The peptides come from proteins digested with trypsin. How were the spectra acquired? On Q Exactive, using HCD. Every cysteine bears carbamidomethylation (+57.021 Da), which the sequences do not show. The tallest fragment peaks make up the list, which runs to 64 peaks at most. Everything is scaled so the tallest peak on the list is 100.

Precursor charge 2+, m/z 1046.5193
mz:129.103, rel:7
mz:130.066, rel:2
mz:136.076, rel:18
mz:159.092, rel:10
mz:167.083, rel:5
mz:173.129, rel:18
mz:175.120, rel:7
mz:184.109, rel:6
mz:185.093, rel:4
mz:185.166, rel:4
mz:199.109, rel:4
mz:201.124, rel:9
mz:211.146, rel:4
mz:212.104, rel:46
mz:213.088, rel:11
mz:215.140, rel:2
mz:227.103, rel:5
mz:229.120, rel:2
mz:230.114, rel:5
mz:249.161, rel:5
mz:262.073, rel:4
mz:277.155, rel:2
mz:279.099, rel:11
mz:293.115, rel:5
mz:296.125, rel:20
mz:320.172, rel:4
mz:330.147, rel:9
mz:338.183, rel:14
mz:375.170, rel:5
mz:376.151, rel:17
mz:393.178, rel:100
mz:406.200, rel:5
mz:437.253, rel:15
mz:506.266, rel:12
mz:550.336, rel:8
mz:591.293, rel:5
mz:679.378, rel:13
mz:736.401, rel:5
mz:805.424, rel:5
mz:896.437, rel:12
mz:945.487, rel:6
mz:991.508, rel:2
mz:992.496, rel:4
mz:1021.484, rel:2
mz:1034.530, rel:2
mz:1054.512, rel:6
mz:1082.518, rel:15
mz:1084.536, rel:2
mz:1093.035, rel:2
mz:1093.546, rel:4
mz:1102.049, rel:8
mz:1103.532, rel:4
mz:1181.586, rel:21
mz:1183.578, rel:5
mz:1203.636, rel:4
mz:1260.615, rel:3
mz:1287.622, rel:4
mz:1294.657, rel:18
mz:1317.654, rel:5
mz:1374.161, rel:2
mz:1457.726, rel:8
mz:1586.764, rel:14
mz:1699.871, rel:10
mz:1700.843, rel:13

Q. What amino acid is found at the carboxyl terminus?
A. Y (tyrosine).

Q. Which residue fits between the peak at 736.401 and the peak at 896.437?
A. They sit 160.036 apart, and that matches cysteine (C) with carbamidomethylation (residue mass 160.031).

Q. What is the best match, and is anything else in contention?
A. SLHVLEGCWVLYELPNY [0.99]

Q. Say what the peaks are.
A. y2 +NY 296.13 | y3 +P 393.18 | y4 +L 506.27 | b2 +SL 201.12 | b3 +H 338.18 | b4 +V 437.25 | b5 +L 550.34 | b6 +E 679.38 | b7 +G 736.40 | b8 +C 896.44 | b9 +W 1082.52 | b10 +V 1181.59 | b10(2+) 591.29 | b11 +L 1294.66 | b12 +Y 1457.73 | b13 +E 1586.76 | b14 +L 1699.87 | y2-NH3 279.10 | y3-H2O 375.17 | y3-NH3 376.15 | b3-H2O 320.17 | a2 173.13 | a9 1054.51 | internal PN-CO 184.11 | internal LP 211.15 | internal PN 212.10 | internal LY-CO 249.16 | internal LY 277.16 | internal YE 293.12 | internal LYE 406.20 | immonium Y 136.08 | immonium W 159.09

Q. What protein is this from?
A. Gamma-crystallin C (CRYGC, P07315), residues 123 to 139.